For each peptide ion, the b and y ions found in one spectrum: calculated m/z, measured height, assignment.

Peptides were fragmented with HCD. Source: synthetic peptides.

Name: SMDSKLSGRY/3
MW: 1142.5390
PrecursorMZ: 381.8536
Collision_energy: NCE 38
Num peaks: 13
182.081 3 y1
219.080 6 b2
334.107 2 b3
338.182 2 y2
362.211 6 y6^2
395.204 13 y3
405.727 3 y7^2
463.241 2 y8^2
482.236 89 y4
595.320 100 y5
723.415 10 y6
810.447 6 y7
925.474 3 y8

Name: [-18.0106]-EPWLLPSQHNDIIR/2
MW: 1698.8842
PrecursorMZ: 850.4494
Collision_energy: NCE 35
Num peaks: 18
175.119 6 y1
209.092 2 b2
288.203 2 y2
395.171 95 b3
401.287 10 y3
491.757 4 y8^2
508.255 14 b4
516.314 2 y4
540.283 20 y9^2
596.825 4 y10^2
621.340 1 b5
630.357 5 y5
767.416 8 y6
895.474 2 y7
982.506 7 y8
1079.559 100 y9
1192.643 13 y10
1305.727 1 y11

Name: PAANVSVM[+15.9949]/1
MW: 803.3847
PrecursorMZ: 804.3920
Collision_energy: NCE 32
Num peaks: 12
166.053 21 y1
169.097 19 b2
240.134 35 b3
265.122 14 y2
352.154 9 y3
354.177 100 b4
451.222 6 y4
453.246 61 b5
540.278 21 b6
565.265 2 y5
636.302 1 y6
639.346 6 b7

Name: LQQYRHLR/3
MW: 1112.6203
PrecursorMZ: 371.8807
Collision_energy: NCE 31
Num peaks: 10
175.119 32 y1
213.135 2 y3^2
242.150 4 b2
288.203 6 y2
291.185 3 y4^2
372.717 11 y5^2
425.262 10 y3
436.746 50 y6^2
500.775 100 y7^2
826.432 4 b6

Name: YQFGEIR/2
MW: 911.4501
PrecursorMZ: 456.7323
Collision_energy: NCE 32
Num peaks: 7
175.119 10 y1
288.203 27 y2
292.129 18 b2
417.246 2 y3
474.267 26 y4
621.336 100 y5
749.394 16 y6